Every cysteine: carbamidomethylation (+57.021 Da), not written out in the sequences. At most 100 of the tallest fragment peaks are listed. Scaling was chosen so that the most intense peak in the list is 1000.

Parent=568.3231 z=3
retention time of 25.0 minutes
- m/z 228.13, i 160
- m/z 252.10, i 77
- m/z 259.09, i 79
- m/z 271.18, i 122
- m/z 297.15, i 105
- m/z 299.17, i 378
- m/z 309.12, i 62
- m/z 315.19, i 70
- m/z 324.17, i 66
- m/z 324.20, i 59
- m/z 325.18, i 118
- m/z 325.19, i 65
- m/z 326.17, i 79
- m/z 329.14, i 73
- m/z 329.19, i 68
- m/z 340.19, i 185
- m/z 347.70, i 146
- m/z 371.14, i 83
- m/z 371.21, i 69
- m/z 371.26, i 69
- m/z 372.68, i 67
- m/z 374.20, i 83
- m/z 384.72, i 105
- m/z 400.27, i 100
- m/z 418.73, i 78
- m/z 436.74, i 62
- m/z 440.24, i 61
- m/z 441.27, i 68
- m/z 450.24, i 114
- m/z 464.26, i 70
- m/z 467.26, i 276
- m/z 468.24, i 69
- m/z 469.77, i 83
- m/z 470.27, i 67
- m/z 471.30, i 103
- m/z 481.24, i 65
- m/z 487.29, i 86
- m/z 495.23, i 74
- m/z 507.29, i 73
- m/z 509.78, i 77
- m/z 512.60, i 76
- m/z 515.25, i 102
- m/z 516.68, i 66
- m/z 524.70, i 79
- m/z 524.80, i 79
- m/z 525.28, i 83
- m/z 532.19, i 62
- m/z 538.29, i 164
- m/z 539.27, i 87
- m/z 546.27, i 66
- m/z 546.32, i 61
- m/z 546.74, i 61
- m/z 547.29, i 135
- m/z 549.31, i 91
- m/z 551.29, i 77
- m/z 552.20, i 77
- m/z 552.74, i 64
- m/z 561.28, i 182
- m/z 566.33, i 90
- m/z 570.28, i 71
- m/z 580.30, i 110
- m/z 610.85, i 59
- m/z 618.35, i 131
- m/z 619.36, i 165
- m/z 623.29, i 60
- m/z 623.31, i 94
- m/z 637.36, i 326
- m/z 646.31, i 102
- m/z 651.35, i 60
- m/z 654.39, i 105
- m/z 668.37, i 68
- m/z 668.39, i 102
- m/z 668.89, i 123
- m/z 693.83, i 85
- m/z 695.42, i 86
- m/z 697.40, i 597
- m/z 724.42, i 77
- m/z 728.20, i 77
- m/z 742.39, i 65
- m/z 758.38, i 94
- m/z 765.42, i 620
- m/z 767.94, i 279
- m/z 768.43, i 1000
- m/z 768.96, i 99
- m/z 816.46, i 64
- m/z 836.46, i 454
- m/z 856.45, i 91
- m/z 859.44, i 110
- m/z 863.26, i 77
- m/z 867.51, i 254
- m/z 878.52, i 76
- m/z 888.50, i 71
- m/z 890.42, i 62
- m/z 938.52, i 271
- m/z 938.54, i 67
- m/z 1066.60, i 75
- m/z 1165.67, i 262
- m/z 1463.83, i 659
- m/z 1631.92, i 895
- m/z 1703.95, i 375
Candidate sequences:
* APAGAVAVQAVAEPAKPR - very strong
Mods: none; Precursor mass error: -3.0 ppm; Share of listed intensity explained: 54%; Backbone bonds with an ion: 14 of 17; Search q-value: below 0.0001; Species: Caulobacter vibrioides
Assignments: 768.43 = y7; 1631.92 = y17; 1463.83 = y15; 765.42 = b9; 697.40 = y6; 836.46 = b10; 299.17 = int(AVQ); 637.36 = b8; 767.94 = y16++; 467.26 = b6; 1165.67 = y11; 867.51 = y8; 340.19 = y6-H2O++; 619.36 = b8-H2O; 538.29 = b7; 668.89 = y13++ M+1; 297.15 = b4; 384.72 = y7++; 471.30 = y4; 668.39 = y13++; 400.27 = y3; 469.77 = y9++; 525.28 = y10-NH3++; 524.80 = y10-H2O++; 1066.60 = y10; 938.54 = y9; 816.46 = y17++

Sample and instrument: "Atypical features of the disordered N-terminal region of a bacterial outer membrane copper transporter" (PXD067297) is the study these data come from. organism=Caulobacter vibrioides NA1000. Conditions of this sample: strain: NA1000; medium: PYE. Peptides were produced with trypsin as the protease. The measurements were made on timsTOF Pro.